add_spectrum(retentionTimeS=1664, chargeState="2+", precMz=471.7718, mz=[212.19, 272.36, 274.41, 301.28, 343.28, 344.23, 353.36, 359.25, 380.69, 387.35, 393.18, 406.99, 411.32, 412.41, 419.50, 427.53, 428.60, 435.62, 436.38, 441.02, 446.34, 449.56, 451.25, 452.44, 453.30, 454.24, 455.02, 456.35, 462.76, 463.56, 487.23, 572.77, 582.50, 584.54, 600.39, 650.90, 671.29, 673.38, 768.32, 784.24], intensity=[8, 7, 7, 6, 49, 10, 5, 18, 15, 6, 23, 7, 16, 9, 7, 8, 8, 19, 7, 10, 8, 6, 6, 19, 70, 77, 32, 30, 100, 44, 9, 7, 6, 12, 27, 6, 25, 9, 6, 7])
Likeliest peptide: GTISQLPAR
Match confidence: 99%
Molecular formula: C40H71N13O13
Precursor mass error: -0.4 ppm
Cleavages seen: 4 of 8
Protein: Small ribosomal subunit protein uS4 (rpsD, A0A1M5ZSR2)
Residues: 171-179
Precursor neutral mass: 941.529 Da
Peaks accounted for:
m/z 343.28: y3
m/z 359.25: b4
m/z 456.35: y4
m/z 462.76: prec-18(2+)
m/z 487.23: b5
m/z 582.50: b6-18
m/z 584.54: y5
m/z 600.39: b6
m/z 671.29: y6

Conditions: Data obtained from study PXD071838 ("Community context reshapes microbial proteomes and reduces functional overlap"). For digestion, trypsin was used. Precursor fragmentation: CID. Fragments were measured at unit resolution, so match them within 0.5 m/z.